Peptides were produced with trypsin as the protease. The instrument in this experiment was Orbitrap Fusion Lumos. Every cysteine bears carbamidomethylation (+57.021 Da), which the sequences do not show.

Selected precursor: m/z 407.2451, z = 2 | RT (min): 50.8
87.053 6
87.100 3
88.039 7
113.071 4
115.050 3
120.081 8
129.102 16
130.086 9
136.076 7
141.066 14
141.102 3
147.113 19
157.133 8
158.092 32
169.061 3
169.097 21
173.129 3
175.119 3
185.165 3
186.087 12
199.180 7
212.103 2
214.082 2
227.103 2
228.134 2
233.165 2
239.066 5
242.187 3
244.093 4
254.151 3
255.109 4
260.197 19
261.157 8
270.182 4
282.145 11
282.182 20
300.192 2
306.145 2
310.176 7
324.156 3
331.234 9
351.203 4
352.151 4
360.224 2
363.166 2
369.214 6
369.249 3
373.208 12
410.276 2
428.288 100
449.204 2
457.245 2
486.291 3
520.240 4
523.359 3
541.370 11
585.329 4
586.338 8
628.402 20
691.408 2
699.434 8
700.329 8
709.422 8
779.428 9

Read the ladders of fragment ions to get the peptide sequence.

Converting the precursor at m/z 407.2451 (2+) to neutral mass gives 812.476 Da.

y ladder from the C-terminus, baseline water + proton = 19.018:
y1 147.113: +128.095 = K
y2 260.197: +113.084 = L/I
y3 331.234: +71.037 = A
y4 428.288: +97.054 = P
y5 541.370: +113.082 = L/I
y6 628.402: +87.032 = S
y7 699.434: +71.032 = A
End of the y ladder to MH+: 114.05 = N

The matching sequence is NASLPALK, which has a calculated mass of 812.476 Da. Caveat: nothing in these steps tells L from I.

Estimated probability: 99%
Fragment matches:
y4+	428.288
a2+	158.092
int. PA	169.097
y6+	628.402
int. LPA	282.182
y2+	260.197
y1+	147.113
y1-H2O+	129.102
b2+	186.087
y5+	541.370
y3+	331.234
y1-NH3+	130.086
y7+	699.434
int. ASLP	369.214
b3-H2O+	255.109
y2-H2O+	242.187
int. PA-CO	141.102
b2-NH3+	169.061
y4-H2O+	410.276